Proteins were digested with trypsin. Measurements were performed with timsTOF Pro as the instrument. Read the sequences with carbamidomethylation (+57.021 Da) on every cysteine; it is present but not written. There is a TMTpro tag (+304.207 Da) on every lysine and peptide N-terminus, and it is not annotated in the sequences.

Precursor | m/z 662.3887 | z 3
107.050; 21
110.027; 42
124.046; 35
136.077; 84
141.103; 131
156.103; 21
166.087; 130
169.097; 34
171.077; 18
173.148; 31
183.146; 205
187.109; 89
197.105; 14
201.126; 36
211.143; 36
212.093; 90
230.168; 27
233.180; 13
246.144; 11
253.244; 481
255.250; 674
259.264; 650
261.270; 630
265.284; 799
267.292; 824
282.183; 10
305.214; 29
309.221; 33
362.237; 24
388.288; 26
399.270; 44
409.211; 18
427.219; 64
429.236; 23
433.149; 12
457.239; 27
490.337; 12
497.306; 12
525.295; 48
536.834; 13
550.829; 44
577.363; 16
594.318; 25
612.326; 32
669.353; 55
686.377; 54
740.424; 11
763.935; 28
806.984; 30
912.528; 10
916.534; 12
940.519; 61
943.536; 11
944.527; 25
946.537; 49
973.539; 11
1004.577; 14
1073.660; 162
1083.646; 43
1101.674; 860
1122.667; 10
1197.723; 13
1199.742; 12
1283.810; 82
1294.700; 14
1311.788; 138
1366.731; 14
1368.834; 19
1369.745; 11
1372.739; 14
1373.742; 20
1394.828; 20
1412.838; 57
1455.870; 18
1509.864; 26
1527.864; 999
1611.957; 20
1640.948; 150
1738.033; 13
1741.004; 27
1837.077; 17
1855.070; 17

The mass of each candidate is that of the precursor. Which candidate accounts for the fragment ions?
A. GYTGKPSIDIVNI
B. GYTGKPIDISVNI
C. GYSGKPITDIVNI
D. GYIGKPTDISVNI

C, peptide GYSGKPITDIVNI. Compare the matched b and y ions: 6 for A, 4 for B, 9 for C and 4 for D.

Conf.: very strong
Peak assignments:
136.08: imm. Y
246.14: y2
305.21: tag ion
362.24: b1
427.22: int PITD
429.24: int TDIV
497.31: a2
525.30: b2
577.36: int SGK
594.32: b3-H2O
612.33: b3
669.35: b4
740.42: int YSGK
1083.65: b5-H2O
1311.79: b7
1394.83: b8-H2O
1412.84: b8
1509.86: b9-H2O
1527.86: b9
1640.95: b10